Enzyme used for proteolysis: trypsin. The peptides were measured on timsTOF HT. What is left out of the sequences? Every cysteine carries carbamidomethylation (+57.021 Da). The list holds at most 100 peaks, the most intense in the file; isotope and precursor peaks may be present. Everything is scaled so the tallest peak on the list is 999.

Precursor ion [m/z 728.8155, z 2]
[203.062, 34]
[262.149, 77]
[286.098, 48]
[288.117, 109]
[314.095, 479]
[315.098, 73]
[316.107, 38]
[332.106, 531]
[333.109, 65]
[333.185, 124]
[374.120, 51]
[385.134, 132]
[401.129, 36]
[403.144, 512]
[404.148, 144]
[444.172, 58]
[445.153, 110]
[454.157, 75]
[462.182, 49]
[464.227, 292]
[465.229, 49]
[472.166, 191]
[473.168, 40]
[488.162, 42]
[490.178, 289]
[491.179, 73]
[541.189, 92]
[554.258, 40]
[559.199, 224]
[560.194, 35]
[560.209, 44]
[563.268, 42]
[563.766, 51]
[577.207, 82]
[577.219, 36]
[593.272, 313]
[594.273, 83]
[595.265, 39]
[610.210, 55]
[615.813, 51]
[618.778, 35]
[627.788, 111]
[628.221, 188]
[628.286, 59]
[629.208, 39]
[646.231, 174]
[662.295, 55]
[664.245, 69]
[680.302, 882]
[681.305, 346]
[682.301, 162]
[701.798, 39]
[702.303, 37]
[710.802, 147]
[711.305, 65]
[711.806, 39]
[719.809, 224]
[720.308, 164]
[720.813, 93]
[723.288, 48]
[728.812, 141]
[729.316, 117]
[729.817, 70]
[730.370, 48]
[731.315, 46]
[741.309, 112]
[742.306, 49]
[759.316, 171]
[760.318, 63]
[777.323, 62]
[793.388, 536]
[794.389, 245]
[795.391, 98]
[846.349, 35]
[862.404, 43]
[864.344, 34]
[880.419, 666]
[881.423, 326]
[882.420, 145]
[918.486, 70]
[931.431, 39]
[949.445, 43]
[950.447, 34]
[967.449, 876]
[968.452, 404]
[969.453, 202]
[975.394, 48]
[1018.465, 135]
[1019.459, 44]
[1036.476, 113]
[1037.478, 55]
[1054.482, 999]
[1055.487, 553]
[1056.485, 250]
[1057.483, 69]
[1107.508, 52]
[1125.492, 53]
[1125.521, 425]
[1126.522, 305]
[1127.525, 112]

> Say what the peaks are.
203.062	b2+
262.149	y2+
288.117	internal-SEA
314.095	b3-H2O+
315.098	b3-H2O+ iso1
332.106	b3+
333.109	b3+ iso1
333.185	y3+
385.134	b4-H2O+
403.144	b4+
404.148	b4+ iso1
462.182	a5+
464.227	y4+
465.229	y4+ iso1
472.166	b5-H2O+
473.168	b5-H2O+ iso1
490.178	b5+
491.179	b5+ iso1
554.258	y11-H2O++
559.199	b6-H2O+
563.268	y11++
563.766	y11++ iso1
577.207	b6+
593.272	y5+
594.273	y5+ iso1
618.778	y12-H2O++
627.788	y12++
628.286	y12++ iso1
646.231	b7-H2O+
662.295	y6-H2O+
664.245	b7+
680.302	y6+
681.305	y6+ iso1
719.809	precursor-H2O++
720.308	precursor-H2O++ iso1
720.813	precursor-H2O++ iso2
728.812	precursor++
729.316	precursor++ iso1
729.817	precursor++ iso2
759.316	b8-H2O+
760.318	b8-H2O+ iso1
777.323	b8+
793.388	y7+
794.389	y7+ iso1
795.391	y7+ iso2
846.349	b9-H2O+
862.404	y8-H2O+
864.344	b9+
880.419	y8+
881.423	y8+ iso1
882.420	y8+ iso2
949.445	y9-H2O+
950.447	y9-H2O+ iso1
967.449	y9+
968.452	y9+ iso1
969.453	y9+ iso2
975.394	b10-H2O+
1036.476	y10-H2O+
1037.478	y10-H2O+ iso1
1054.482	y10+
1055.487	y10+ iso1
1056.485	y10+ iso2
1057.483	y10+ iso3
1107.508	y11-H2O+
1125.521	y11+
1126.522	y11+ iso1
1127.525	y11+ iso2

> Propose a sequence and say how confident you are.
DSEASSSLSEMASR
Assignment confidence: almost certain

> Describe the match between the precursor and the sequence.
Calculated m/z: 728.8147; error: +1.2 ppm.

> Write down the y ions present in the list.
y2, y3, y4, y5, y6, y7, y8, y9, y10, y11 and y12.

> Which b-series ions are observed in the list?
b2, b3, b4, b5, b6, b7, b8 and b9.